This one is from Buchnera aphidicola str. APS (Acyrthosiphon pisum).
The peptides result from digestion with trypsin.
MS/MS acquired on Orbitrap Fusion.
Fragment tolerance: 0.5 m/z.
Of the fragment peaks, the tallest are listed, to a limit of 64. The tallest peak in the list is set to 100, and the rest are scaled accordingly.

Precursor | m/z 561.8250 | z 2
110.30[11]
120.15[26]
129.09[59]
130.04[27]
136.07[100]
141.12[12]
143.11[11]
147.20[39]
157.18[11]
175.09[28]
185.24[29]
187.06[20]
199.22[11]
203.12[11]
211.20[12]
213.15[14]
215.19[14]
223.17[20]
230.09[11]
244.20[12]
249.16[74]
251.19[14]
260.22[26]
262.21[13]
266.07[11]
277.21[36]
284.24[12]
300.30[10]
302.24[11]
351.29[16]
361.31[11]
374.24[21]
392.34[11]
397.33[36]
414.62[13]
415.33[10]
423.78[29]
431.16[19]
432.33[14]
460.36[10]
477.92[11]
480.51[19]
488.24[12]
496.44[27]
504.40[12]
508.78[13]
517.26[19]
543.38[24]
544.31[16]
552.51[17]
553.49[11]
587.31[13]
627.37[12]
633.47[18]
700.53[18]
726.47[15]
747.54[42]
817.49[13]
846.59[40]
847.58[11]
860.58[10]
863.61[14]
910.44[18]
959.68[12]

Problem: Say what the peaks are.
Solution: 147.20 [y1 +K], 260.22 [y2 +I], 397.33 [y3 +H], 496.44 [y4 +V], 633.47 [y5 +H], 747.54 [y6 +N], 846.59 [y7 +V], 959.68 [y8 +L], 277.21 [b2 +YL], 627.37 [b5 +VNH], 726.47 [b6 +V], 863.61 [b7 +H], 129.09 [y1-18], 249.16 [a2], 847.58 [y7 13C]

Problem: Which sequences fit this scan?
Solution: YLVNHVHIK, probability 99%